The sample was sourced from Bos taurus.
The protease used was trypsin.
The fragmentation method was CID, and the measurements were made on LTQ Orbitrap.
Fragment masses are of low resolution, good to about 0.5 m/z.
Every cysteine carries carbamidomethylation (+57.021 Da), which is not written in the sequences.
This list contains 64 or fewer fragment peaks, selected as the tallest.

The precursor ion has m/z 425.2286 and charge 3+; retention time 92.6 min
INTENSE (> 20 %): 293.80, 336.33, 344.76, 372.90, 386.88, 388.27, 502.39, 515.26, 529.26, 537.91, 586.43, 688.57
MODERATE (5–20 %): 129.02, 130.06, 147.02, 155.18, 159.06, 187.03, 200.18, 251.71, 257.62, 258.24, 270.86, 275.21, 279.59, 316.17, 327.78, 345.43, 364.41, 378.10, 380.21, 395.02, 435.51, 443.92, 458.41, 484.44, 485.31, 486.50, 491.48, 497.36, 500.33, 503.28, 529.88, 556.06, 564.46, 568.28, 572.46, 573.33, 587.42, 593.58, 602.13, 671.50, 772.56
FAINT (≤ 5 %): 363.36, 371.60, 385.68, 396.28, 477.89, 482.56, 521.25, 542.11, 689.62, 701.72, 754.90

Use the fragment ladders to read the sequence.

The neutral mass of the precursor (m/z 425.2286, 3+) is 1272.664 Da.

Start at 19.018 (water plus a proton) and follow the y series from the C-terminus:
y2 275.21: +256.19 = a gap consistent with K/Q + K/Q
y3 388.27: +113.06 = L/I
y4 502.39: +114.12 = N
y5 688.57: +186.18 = W
Gap between the last y ion and the whole peptide (MH+): 585.10 = a gap that this step does not resolve

b ions read from the N-terminal end; the starting point is a proton (1.007):
b2 200.18: +199.17 = a gap consistent with A + K/Q
b4 515.26: +315.08 = a gap consistent with E + W
b5 586.43: +71.17 = A
b6 772.56: +186.13 = W

From these steps alone: <gap 199.17><gap 315.08>AWNL<gap 256.19>. L = Leu or Ile.

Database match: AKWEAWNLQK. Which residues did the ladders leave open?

- AK: calculated 199.132, observed 199.17
- WE: calculated 315.122, observed 315.08
- QK: calculated 256.154, observed 256.19
The whole peptide comes to 1272.662 Da, against 1272.664 measured.

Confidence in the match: almost certain, 99%
Annotation: 275.21 [y2]; 388.27 [y3]; 502.39 [y4]; 251.71 [y4++]; 688.57 [y5]; 344.76 [y5++]; 380.21 [y6++]; 537.91 [y8++]; 200.18 [b2]; 515.26 [b4]; 586.43 [b5]; 293.80 [b5++]; 772.56 [b6]; 386.88 [b6++]; 443.92 [b7++]; 500.33 [b8++]; 564.46 [b9++]; 497.36 [b4-H2O]; 258.24 [y2-NH3 or b4++]; 159.06 [Imm-W]; 503.28 [y4 13C]; 587.42 [b5 13C]; 689.62 [y5 13C]